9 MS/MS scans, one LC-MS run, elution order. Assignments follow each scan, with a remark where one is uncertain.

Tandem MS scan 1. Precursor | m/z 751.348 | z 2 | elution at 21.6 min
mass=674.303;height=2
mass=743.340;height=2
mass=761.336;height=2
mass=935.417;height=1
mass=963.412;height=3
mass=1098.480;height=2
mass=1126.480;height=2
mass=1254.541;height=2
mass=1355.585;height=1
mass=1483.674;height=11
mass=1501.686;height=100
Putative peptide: SRTEAESW[Oxidation]YQTK
Confidence: 40%
Could also be: -
Neutral mass: 1500.681 Da
Peak identities:
mz,ion
674.303,b6
743.340,b7-H2O
761.336,b7
935.417,a8
963.412,b8
1098.480,a9
1126.480,b9
1254.541,b10
1355.585,b11
1501.686,precursor

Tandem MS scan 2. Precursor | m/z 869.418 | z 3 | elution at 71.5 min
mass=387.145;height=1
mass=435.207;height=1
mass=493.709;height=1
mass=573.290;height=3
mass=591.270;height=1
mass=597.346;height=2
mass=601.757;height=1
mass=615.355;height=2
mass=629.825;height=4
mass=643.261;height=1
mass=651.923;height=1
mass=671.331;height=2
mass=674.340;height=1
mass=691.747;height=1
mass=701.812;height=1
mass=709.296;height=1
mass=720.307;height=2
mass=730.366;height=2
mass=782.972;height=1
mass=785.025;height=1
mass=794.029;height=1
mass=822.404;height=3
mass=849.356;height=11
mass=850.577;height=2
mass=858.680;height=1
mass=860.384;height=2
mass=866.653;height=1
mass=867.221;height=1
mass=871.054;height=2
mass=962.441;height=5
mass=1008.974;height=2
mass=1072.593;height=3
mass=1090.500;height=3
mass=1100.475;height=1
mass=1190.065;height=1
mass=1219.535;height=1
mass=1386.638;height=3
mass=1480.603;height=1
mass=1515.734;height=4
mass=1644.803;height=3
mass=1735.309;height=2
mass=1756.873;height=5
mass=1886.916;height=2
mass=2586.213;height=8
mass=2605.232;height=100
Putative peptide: KKM[Oxidation]QQNIQELEEQLEEEESAR at M+1
Confidence: 65%
Could also be: KKM[Oxidation]QQNIQ[Deamidated]ELEEQLEEEESAR, probability 10%; KKM[Oxidation]QQN[Deamidated]IQELEEQLEEEESAR, probability 10%
Neutral mass: 2605.232 Da (M+1 peak)
Peak identities for the leading candidate:
mz,ion
591.270,y5
601.757,y10-NH3++
720.307,y6
822.404,b13++
849.356,y7
962.441,y8
1090.500,y9
1219.535,y10
1515.734,b12
1756.873,b14
2605.232,precursor

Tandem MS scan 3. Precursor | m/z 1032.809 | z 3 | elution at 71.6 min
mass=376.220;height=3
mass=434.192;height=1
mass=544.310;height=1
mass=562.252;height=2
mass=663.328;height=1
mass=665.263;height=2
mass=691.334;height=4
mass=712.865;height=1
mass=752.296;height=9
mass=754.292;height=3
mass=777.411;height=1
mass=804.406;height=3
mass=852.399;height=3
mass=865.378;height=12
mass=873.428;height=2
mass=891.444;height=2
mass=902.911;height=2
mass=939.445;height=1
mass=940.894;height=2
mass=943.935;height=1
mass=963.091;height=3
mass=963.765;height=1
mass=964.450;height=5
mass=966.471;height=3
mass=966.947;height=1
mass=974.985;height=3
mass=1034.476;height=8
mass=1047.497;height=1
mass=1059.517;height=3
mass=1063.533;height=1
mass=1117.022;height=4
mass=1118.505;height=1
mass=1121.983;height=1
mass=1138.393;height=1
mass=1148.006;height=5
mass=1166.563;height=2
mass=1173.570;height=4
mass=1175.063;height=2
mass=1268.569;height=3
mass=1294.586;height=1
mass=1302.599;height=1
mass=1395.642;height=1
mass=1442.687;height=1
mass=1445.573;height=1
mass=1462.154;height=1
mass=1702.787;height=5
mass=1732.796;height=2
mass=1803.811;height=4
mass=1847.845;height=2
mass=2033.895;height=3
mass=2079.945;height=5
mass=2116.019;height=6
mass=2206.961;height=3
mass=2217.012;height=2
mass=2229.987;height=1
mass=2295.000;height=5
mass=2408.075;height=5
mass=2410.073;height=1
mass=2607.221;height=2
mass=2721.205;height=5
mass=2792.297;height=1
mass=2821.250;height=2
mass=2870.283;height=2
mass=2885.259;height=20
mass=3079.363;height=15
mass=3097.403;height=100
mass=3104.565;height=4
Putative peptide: VLYDAELSQMQTHVSDTS[Formyl]VVLSM[Oxidation]DNNR
Confidence: 15%
Could also be: VLYDAELSQMQTHVSDT[Formyl]SVVLSM[Oxidation]DNNR, probability 10%; VLYDAELSQMQTHVS[Formyl]DTSVVLSM[Oxidation]DNNR, probability 5%; VLYDAELSQMQT[Formyl]HVSDTSVVLSM[Oxidation]DNNR, probability 5%
The site of the modification is ambiguous.
Neutral mass: 3095.405 Da
Peak identities for the leading candidate:
mz,ion
376.220,b3
663.328,a6
665.263,y5
691.334,b6
752.296,y6
804.406,b7
865.378,y7
873.428,b8-H2O
891.444,b8
964.450,y8
1063.533,y9
1294.586,y23-H2O++
1395.642,b25-H2O++
1702.787,b15
2033.895,b18
2721.205,y24

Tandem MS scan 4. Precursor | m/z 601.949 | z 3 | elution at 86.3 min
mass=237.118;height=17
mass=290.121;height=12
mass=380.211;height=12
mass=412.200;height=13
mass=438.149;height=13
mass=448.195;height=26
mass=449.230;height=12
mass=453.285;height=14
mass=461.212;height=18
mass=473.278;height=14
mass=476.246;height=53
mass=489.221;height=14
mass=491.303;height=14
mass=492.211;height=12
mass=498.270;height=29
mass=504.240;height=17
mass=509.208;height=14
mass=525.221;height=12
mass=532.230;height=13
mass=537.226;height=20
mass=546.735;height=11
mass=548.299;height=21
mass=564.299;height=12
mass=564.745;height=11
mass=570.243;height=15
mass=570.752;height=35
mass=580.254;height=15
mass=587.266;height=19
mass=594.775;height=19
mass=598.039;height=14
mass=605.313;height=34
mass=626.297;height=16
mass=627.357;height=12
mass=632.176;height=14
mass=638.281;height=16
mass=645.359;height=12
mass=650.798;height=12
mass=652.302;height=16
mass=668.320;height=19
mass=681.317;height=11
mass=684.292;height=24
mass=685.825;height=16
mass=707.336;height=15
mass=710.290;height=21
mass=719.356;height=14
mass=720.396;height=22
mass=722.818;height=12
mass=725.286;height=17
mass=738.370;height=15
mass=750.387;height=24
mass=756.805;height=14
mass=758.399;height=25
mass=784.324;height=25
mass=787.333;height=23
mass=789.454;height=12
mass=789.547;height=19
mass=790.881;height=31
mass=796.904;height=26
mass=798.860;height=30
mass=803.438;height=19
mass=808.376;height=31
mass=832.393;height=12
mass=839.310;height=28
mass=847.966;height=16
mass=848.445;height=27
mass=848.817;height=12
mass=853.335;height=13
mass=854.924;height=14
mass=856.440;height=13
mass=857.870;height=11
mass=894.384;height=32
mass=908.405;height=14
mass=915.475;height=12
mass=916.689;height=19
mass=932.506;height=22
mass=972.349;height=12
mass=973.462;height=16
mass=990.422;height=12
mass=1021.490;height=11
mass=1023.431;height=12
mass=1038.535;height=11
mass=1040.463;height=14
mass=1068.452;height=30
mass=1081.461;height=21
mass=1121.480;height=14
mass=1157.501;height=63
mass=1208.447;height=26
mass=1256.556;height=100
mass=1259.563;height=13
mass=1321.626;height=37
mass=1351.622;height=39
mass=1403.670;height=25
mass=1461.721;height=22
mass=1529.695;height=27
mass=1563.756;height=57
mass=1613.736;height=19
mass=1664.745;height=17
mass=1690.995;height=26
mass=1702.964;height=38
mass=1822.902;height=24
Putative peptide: GADFLVTEVENGGSLGSK + an aluminium ion in place of three protons (+23.958 Da) (site open)
Confidence: 35%
Could also be: -
Neutral mass: 1802.825 Da
Peak identities:
mz,ion
476.246,a5
504.240,b5
548.299,y6
605.313,y7
650.798,y13++
707.336,y14++
719.356,y8

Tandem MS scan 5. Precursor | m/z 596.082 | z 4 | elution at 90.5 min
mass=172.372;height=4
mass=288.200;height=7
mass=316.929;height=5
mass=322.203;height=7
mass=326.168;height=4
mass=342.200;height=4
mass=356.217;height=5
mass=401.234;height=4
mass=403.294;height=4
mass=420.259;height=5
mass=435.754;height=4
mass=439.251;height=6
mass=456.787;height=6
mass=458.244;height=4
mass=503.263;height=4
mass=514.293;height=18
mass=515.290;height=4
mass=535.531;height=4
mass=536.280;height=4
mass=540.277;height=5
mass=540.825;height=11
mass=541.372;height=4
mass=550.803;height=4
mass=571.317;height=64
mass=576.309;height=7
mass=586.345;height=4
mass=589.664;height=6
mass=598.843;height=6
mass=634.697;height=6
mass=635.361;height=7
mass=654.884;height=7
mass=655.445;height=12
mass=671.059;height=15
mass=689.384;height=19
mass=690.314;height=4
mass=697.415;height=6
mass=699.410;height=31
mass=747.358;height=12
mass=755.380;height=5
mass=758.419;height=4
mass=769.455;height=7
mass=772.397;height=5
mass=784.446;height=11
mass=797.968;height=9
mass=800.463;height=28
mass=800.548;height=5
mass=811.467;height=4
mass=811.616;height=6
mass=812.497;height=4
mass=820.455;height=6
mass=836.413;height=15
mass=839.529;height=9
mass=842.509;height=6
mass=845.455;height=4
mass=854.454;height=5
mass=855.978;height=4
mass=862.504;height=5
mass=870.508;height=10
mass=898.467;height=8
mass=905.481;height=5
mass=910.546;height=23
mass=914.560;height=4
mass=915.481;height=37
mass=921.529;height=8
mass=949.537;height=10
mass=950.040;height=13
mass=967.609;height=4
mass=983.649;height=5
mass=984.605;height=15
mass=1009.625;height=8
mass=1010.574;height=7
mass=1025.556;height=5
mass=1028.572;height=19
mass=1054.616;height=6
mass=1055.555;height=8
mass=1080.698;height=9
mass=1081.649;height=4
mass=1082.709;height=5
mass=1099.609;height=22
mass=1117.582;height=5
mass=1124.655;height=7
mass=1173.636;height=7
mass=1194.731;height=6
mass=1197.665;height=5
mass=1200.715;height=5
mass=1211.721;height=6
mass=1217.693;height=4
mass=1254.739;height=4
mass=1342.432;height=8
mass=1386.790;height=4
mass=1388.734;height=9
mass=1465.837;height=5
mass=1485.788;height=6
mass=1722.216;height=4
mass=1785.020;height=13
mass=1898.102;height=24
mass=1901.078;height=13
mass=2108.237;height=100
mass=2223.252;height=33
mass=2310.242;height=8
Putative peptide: ASDPILYRPVAVALDTKGPEIR
Confidence: 99%
Could also be: -
Chemical formula: C107H177N29O32
From protein: Pyruvate kinase PKM (PKM, P14618)
Neutral mass: 2380.299 Da
Peak identities:
mz,ion
288.200,y2
326.168,internal-DPI
439.251,internal-DPIL
458.244,y8++
514.293,y4
571.317,y5
635.361,y12++
671.059,y18+++
699.410,y6
800.463,y7
811.467,y15++
898.467,b8-H2O
915.481,y8
949.537,y17++
950.040,y17++ iso1
1010.574,y9-H2O
1028.572,y9
1054.616,y19++
1099.609,y10
1465.837,y14
1785.020,y16
1898.102,y17
2108.237,y19
2223.252,y20
2310.242,y21

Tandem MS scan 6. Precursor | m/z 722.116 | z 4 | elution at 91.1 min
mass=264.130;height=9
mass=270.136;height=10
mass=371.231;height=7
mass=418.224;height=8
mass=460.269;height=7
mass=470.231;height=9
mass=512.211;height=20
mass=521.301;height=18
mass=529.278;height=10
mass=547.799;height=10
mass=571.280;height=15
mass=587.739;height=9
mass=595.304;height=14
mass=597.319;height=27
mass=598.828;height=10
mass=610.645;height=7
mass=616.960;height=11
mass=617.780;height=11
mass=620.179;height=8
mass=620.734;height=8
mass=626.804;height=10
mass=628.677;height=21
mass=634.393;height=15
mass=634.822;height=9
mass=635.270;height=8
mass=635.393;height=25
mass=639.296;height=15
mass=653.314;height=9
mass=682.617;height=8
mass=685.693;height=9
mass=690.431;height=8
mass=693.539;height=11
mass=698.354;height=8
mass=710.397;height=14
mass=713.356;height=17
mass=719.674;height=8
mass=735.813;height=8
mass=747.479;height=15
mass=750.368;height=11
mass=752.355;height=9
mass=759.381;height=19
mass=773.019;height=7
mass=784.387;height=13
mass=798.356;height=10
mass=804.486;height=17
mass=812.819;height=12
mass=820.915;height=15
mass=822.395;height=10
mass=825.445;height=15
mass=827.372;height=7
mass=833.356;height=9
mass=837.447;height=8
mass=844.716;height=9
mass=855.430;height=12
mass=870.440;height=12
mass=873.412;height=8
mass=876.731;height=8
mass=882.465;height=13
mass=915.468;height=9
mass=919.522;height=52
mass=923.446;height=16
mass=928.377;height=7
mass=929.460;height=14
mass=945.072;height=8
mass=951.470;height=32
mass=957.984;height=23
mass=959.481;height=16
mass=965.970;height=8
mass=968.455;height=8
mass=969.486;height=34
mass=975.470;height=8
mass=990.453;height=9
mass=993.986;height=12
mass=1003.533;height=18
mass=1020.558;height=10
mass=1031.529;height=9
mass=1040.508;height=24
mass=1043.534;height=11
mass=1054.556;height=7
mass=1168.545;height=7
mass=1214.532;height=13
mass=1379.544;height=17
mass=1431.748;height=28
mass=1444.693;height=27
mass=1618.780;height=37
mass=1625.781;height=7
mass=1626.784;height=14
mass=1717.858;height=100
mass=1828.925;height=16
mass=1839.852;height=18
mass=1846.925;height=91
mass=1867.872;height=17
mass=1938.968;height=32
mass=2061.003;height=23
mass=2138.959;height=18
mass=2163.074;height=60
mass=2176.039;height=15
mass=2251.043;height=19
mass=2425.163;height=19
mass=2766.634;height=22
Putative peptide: KIEPELDGSAQVTSHDASTN[Deamidated]GLINFIK
Confidence: 98%
Could also be: -
Chemical formula: C125H201N33O45
From protein: Glucose-6-phosphate isomerase (GPI, P06744)
Neutral mass: 2884.435 Da
Peak identities:
mz,ion
371.231,b3
460.269,y8++
521.301,y4
597.319,b5
634.393,y5
710.397,b6
747.479,y6
750.368,y14-H2O++
759.381,y14++
804.486,y7
825.445,b7
882.465,b8
919.522,y8
923.446,y17++
951.470,b9-H2O
969.486,b9
975.470,b19-NH3++
993.986,y19-NH3++
1003.533,y9-NH3
1020.558,y9
1040.508,b10
1618.780,y15
1717.858,y16
1828.925,y17-NH3
2061.003,y20
2138.959,b21
2176.039,y21

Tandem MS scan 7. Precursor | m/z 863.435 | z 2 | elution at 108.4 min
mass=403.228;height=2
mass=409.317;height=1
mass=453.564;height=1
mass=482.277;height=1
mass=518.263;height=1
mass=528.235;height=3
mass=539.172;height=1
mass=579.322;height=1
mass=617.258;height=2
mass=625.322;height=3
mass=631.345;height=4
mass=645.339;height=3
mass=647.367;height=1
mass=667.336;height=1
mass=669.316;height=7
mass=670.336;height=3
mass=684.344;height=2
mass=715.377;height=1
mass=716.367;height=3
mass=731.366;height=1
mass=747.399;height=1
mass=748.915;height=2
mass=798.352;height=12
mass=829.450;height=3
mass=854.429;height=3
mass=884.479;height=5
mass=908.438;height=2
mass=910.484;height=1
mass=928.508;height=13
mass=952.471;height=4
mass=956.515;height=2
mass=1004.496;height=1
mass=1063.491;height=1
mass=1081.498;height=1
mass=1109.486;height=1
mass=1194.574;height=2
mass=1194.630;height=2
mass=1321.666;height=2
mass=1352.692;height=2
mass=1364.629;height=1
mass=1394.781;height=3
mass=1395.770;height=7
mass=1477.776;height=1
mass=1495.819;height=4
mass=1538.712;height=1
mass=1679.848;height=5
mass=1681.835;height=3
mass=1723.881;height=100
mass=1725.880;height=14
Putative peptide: AVFVDLEPTVIDEVR + an aluminium ion in place of three protons (+23.958 Da) (site open)
Confidence: 40%
Could also be: -
Neutral mass: 1724.855 Da
Peak identities:
mz,ion
403.228,y3
518.263,y4
631.345,y5
798.352,b7
854.429,precursor-H2O++
910.484,y8-H2O
928.508,y8
1063.491,y9-H2O
1081.498,y9
1194.574,y10
1538.712,y13-NH3

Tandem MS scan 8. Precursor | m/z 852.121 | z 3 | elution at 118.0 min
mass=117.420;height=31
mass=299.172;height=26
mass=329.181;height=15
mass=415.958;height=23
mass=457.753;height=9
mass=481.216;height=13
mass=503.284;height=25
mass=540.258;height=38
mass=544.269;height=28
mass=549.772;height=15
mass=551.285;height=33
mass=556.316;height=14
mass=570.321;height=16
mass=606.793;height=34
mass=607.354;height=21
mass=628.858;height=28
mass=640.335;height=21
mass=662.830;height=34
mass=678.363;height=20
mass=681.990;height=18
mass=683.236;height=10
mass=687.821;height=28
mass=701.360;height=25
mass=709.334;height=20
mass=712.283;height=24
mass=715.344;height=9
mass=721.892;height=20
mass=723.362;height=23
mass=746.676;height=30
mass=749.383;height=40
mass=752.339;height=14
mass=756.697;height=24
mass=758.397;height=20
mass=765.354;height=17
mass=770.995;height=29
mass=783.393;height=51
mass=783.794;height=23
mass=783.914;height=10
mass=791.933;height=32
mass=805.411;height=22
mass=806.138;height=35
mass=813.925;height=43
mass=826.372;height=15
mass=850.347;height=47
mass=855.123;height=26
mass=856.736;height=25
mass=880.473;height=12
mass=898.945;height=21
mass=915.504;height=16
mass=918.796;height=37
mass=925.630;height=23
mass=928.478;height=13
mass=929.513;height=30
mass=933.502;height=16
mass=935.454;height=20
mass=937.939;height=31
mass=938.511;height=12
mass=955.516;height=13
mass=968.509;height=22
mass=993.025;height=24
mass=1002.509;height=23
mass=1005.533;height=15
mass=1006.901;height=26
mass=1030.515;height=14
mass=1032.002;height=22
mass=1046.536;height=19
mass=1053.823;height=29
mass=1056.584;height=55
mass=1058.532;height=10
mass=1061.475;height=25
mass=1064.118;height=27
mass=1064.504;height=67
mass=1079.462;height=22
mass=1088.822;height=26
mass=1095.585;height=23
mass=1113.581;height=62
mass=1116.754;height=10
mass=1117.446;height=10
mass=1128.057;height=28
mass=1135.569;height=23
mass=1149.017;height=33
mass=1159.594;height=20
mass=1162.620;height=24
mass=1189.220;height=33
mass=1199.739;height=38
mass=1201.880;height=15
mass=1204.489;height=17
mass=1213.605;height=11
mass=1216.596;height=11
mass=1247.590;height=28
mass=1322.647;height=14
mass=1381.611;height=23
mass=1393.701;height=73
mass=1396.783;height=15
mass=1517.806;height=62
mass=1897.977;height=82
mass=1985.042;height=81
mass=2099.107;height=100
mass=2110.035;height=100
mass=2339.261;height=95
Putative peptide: unidentified
Neutral mass: 2553.341 Da

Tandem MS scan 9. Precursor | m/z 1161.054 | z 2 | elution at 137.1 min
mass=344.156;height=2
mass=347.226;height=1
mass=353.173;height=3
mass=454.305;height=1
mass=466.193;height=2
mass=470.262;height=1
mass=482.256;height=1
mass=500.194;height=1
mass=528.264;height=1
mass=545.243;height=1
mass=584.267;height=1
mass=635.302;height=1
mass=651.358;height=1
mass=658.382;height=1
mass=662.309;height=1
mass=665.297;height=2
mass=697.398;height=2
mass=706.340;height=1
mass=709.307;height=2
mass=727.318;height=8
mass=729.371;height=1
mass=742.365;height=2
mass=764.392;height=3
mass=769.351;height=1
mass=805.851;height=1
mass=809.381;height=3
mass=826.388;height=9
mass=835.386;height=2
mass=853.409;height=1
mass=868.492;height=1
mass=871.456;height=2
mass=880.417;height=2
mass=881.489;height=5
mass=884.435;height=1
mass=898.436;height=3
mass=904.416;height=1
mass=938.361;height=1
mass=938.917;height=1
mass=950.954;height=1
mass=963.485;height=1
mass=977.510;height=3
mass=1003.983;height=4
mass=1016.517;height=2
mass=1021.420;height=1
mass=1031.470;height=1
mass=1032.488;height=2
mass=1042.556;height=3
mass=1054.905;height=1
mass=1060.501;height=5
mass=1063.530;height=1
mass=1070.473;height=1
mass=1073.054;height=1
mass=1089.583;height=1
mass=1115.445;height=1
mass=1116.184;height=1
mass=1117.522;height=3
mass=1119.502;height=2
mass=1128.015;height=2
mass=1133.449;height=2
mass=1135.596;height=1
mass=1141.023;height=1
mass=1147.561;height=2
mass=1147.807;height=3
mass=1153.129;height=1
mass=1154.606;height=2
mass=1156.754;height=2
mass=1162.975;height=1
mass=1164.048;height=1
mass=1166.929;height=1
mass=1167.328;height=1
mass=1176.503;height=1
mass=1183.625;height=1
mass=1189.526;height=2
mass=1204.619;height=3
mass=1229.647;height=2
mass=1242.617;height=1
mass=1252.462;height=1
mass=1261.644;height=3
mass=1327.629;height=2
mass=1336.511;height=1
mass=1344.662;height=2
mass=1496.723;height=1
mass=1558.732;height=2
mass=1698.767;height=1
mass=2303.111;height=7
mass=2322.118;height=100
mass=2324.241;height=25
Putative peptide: SINPDEAVAYGAAVQ[Deamidated]AAILM[Oxidation]GDK
Confidence: 30%
Could also be: -
Neutral mass: 2320.093 Da
Peak identities:
mz,ion
466.193,y4
709.307,b7-H2O
727.318,b7
809.381,b8-NH3
826.388,b8
880.417,b9-NH3
963.485,y9
1003.983,y20++
1060.501,b10
1117.522,b11
1204.619,y12
1261.644,y13
1558.732,b16

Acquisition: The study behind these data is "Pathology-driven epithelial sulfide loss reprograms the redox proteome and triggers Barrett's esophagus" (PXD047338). The biological source of the sample is Homo sapiens. Proteolysis: trypsin. For these measurements the instrument was timsTOF Pro 2.